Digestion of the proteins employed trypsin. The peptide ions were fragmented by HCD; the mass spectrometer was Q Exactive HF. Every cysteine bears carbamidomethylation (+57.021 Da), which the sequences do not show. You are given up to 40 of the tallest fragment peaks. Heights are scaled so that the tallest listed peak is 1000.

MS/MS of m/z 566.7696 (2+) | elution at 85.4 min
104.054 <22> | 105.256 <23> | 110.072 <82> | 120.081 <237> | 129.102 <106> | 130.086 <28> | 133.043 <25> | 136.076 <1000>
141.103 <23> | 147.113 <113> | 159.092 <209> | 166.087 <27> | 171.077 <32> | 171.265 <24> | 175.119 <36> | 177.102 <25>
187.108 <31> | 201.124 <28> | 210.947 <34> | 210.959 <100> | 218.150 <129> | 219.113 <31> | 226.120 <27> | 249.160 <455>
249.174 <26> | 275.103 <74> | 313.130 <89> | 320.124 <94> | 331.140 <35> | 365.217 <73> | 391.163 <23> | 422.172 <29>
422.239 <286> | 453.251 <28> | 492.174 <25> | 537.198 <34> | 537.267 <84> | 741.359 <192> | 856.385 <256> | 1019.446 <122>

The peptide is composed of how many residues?
The peptide is 10 residues long.

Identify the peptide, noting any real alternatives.
IYDGFDGFAK
Confidence: 99%
Other possibilities: n/a

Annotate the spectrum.
120.081  Imm-F
129.102  y1-H2O
130.086  y1-NH3
136.076  Imm-Y
147.113  y1
201.124  y2-NH3
218.150  y2
219.113  FA internal
249.160  a2
320.124  DGF internal
365.217  y3
391.163  DGFA internal
422.239  y4
537.267  y5
741.359  y7
856.385  y8
1019.446  y9

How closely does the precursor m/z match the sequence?
By calculation the m/z is 566.7691, which means an error of +0.9 ppm.

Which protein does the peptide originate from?
ATP-dependent 6-phosphofructokinase, platelet type (PFKP, Q01813), residues 446 to 455.

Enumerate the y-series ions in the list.
y1, y2, y3, y4, y5, y7, y8 and y9.